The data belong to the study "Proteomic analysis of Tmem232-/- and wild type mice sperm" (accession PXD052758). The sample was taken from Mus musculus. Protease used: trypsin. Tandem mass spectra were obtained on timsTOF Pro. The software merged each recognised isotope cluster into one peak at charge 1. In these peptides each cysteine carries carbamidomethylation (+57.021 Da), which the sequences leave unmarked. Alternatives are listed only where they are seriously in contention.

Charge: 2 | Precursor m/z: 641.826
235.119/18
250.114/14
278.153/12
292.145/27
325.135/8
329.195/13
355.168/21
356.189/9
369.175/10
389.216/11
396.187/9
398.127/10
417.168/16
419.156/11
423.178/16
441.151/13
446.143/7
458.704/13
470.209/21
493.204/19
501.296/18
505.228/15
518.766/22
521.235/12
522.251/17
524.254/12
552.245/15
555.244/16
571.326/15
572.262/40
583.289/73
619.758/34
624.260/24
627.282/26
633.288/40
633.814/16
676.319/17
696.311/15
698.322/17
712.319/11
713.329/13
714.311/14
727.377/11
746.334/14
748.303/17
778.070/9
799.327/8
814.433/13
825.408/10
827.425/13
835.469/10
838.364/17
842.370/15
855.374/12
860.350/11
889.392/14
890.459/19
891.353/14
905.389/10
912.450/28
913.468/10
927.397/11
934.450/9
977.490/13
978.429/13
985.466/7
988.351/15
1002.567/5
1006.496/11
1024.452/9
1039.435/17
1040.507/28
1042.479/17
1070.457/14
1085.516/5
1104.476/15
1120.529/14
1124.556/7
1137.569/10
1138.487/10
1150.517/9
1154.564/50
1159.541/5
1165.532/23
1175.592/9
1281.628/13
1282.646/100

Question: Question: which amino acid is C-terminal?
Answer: Lysine, i.e. K.

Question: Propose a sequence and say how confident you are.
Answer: KNQSLEFSAMK
Certainty: 0.99
Other possibilities: n/a

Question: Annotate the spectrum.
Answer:
y2 278.153
y5(2+) 292.145
b5 571.326
y5 583.289
y7 825.408
y8 912.450
b8 934.450
y9 1040.507
y10 1154.564
parent 1282.646